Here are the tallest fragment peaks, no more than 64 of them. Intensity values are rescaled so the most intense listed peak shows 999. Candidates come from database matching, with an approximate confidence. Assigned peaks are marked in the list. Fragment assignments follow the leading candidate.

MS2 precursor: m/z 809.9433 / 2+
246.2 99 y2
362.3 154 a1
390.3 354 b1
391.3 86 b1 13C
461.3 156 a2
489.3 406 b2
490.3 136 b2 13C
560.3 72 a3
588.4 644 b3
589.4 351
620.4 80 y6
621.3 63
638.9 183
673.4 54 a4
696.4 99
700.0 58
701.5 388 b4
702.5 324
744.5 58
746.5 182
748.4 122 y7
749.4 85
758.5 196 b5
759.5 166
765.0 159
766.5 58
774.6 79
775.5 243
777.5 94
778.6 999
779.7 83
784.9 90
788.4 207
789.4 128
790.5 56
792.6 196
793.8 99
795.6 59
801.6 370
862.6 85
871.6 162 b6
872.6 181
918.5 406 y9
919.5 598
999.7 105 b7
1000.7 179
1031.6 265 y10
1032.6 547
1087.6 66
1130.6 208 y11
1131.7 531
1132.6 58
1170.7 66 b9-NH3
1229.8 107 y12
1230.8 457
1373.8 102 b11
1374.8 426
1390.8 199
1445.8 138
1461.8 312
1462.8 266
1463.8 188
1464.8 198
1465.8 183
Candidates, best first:
1) (tmt)-C(cam)VVIGLQSTGEAR (99%)
Modified residues: a TMT 6/10/11-plex tag on the N-terminus and carbamidomethylation on C1
Molecular formula: C65[13C]4H120N19[15N]O22S
Calculated monoisotopic mass: 1617.8711 Da
Error: +0.6 ppm
Share of listed intensity explained: 32%
Backbone bonds with an ion: 8 of 12
Measured neutral mass: 1617.872 Da
Order taken from the database: S8-E11, A12-R13

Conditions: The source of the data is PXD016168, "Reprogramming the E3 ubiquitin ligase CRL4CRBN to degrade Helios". The analysed material came from Homo sapiens. Sample conditions: run type: fraction series; strain: Jurkat; material: cells; health: T-cell acute lymphoblastic leukemia cell line; time: 4 hours; tmt channels: vehicle (DMSO) x3, ALV1 1 µM, ALV2 1 µM; fraction: 9. The peptides result from digestion with trypsin. Spectra were acquired by CID fragmentation; the instrument was Orbitrap Fusion Lumos. Fragment masses are of low resolution, good to about 0.5 m/z.